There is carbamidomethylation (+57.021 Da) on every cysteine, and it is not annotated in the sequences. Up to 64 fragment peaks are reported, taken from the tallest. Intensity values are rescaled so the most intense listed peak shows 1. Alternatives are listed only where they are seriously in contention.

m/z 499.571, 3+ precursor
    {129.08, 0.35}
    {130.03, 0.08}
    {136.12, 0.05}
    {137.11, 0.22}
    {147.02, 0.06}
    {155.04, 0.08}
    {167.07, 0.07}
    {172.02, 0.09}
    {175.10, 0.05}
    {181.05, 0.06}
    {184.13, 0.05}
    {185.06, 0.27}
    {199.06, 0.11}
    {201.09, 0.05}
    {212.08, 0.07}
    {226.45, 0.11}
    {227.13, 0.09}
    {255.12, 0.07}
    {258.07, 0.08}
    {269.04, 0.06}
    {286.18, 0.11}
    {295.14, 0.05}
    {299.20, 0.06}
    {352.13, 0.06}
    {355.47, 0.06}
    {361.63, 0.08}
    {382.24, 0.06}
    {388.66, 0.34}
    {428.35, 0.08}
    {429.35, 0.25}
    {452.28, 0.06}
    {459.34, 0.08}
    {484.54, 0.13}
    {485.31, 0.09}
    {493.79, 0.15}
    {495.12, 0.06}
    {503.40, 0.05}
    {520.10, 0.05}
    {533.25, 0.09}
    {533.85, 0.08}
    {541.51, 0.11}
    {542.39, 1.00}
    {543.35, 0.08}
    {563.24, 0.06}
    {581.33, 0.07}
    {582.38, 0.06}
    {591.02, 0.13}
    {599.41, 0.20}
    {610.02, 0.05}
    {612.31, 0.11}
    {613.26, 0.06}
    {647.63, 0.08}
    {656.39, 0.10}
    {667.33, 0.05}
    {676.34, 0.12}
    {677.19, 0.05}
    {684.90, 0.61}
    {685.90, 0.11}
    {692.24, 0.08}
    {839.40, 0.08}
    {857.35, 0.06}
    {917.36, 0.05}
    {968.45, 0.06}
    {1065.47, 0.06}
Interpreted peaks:
b2: 129.08
y1: 185.06
y6(2+): 429.35
y3: 452.28
y8-H2O(2+): 533.25
y8(2+): 542.39
y4-H2O: 563.24
y4: 581.33
y9(2+): 599.41
y10(2+): 656.39
y11(2+): 684.90
y5-H2O: 692.24
y6: 857.35
Plausible peptides:
1) GAGNNPEFEETR(+10)R(+10): 0.99
Modifications: a heavy SILAC label on R12 and a heavy SILAC label on R13; Molecular formula: C48[13C]12H93N13[15N]8O23; Calculated monoisotopic mass: 1495.6919 Da; Share of listed intensity explained: 43%; Cleavages seen: 8 of 12; Source protein: LIM domain-containing protein 1 (LIMD1, Q9UGP4); Position in protein: 34-46; Protein's organism: Homo sapiens; Observed mass: 1495.691 Da; Order not shown by the fragments: G1-A2, P6-E7, F8-E9, T11-R12

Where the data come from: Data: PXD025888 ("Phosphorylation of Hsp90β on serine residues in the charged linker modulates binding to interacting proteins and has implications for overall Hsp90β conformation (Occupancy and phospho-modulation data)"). The sample was taken from Homo sapiens. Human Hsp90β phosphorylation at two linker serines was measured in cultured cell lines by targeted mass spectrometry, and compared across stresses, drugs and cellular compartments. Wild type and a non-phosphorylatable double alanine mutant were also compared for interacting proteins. MS used: Orbitrap Fusion. Fragment tolerance: 0.5 m/z.